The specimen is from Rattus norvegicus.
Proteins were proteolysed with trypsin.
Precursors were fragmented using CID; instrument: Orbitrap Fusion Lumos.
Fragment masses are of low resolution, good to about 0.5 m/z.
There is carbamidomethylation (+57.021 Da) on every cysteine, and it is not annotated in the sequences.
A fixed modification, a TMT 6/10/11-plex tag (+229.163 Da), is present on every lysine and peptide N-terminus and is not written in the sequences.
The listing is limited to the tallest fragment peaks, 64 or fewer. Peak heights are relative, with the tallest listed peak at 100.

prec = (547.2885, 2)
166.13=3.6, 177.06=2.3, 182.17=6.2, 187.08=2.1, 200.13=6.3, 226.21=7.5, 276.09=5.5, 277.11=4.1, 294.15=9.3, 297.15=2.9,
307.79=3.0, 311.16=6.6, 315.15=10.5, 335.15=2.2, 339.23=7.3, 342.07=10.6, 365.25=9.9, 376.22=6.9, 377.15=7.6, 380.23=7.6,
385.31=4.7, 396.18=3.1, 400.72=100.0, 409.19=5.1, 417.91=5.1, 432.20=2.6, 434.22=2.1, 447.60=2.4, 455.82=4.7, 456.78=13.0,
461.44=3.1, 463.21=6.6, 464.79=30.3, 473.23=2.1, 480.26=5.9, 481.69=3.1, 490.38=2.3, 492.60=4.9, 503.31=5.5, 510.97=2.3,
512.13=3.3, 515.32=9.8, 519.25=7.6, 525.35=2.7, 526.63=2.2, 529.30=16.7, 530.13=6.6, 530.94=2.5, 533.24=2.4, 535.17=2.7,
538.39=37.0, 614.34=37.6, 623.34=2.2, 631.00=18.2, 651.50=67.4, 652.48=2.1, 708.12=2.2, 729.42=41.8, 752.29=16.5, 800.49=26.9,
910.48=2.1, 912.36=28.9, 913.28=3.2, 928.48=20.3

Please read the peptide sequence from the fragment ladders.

The precursor sits at m/z 547.2885 with charge 2+, so the neutral mass is 1092.562 Da.

For the y series, read from the C-terminus and start from water plus a proton (19.018):
y1 166.13: +147.11 = F
y2 294.15: +128.02 = Q
y3 365.25: +71.10 = A
y4 480.26: +115.01 = D
Gap between the last y ion and the whole peptide (MH+): 613.31 = a stretch that the mass alone does not identify

Stepping through the b ions from the N-terminus, beginning from a proton (1.007):
b 515.32: +514.31 = a gap that may be E + R, or V + W, after taking off the terminal +229.16 (this step gives no order)
b 614.34: +99.02 = V
b 729.42: +115.08 = D
b 800.49: +71.07 = A
b 928.48: +127.99 = Q
Subtract the last b ion from the whole peptide (MH+, less water): 147.08 = F

Putting the steps together: {514.31}VDAQF. This is not a full sequence.

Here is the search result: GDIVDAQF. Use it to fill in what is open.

514.31 = (+229.16)-GDI (calculated 514.295)
The peptide's calculated mass is 1092.565 Da.

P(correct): 99%
Interpreted peaks:
166.13  y1
294.15  y2
365.25  y3
480.26  y4
515.32  b3
614.34  b4
729.42  b5
800.49  b6
928.48  b7
463.21  y4-NH3
910.48  b7-H2O
538.39  precursor-H2O^2